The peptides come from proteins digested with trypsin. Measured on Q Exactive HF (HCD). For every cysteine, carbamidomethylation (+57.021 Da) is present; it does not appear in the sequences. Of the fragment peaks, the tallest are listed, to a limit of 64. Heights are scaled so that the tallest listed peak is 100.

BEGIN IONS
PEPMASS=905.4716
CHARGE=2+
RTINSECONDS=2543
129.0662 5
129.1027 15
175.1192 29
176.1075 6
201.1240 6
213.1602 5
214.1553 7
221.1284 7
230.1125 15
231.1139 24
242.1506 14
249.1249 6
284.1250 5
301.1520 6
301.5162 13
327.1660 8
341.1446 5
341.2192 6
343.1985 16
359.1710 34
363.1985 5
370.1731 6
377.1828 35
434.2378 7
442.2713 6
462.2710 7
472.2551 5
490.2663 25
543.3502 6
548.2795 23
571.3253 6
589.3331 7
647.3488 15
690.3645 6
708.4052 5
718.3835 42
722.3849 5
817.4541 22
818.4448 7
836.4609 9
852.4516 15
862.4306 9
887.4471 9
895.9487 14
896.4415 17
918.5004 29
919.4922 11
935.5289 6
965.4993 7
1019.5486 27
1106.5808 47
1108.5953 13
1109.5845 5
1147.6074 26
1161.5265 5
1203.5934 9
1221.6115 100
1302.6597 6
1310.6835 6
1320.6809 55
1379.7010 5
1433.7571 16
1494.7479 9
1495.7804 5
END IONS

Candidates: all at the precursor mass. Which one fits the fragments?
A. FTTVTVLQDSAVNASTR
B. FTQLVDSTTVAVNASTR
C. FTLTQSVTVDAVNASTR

B, FTQLVDSTTVAVNASTR. b and y ions that find a matching peak: 7 for A, 17 for B and 7 for C.

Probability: 0.99
Ions assigned: 175.12 y1 | 363.20 y3 | 434.24 y4 | 548.28 y5 | 647.35 y6 | 718.38 y7 | 817.45 y8 | 918.50 y9 | 1019.55 y10 | 1106.58 y11 | 1221.61 y12 | 1320.68 y13 | 1433.76 y14 | 249.12 b2 | 377.18 b3 | 490.27 b4 | 589.33 b5 | 1203.59 y12-H2O | 1302.66 y13-H2O | 231.11 b2-H2O | 359.17 b3-H2O | 472.26 b4-H2O | 571.33 b5-H2O | 221.13 a2 | 462.27 a4 | 201.12 int(TV) | 213.16 int(LV) | 214.16 int(QL-CO) | 230.11 int(TQ) | 242.15 int(QL) | 341.22 int(QLV) | 343.20 int(TQL)